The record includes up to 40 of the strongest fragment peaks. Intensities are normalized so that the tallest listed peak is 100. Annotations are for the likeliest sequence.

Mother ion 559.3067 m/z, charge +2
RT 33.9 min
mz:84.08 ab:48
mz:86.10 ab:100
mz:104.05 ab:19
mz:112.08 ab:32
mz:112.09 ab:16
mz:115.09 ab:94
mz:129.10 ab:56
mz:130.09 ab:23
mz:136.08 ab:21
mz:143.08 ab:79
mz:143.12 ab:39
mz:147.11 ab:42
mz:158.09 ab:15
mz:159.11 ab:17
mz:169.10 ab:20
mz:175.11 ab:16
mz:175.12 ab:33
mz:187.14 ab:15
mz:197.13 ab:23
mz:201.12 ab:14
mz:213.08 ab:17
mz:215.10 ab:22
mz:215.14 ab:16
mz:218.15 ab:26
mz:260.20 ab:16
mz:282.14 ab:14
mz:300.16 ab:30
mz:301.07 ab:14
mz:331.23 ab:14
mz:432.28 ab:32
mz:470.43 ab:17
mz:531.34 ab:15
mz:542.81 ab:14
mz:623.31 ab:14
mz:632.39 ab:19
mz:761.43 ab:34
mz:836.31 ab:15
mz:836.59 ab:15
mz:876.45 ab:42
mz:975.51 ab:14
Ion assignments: y1+ at 147.11 | y2+ at 218.15 | y3+ at 331.23 | y4+ at 432.28 | y5+ at 531.34 | y6+ at 632.39 | y7+ at 761.43 | y8+ at 876.45 | y9+ at 975.51 | b2+ at 143.08 | y1-H2O+ at 129.10 | y1-NH3+ at 130.09 | y2-NH3+ at 201.12 | a2+ at 115.09 | int TL-CO at 187.14 | int TL-H2O at 197.13 | int VD at 215.10 | int TL at 215.14 | imm. K-NH3 at 84.08 | imm. L/I at 86.10
Assignment: AAVDETVTLAK
Confidence: 0.99
Next best: -
Modifications: none
Molecular formula: C48H84N12O18
Theoretical neutral mass: 1116.6027 Da
Mass error: -3.4 ppm
Explained intensity: 65%
Bonds covered: 9 of 10
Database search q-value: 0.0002
Protein match: 16S rRNA (cytosine(967)-C(5))-methyltransferase (rsmB, A0A0K2G746)
Organism: Nitrospira moscoviensis
Order taken from the database: none

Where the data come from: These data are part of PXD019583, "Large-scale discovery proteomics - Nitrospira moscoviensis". The material is from Nitrospira moscoviensis. The sample: run type: fraction series; strain: M-1; genome: NZ_CP011801.1; material: cells; medium: NOB mineral salts medium with nitrite; setting: membrane bioreactor, steady state; extract: soluble protein fraction, high pH reversed-phase fractionated; fraction: high pH fraction 2. The proteins had been digested by trypsin. Acquisition instrument: Q Exactive.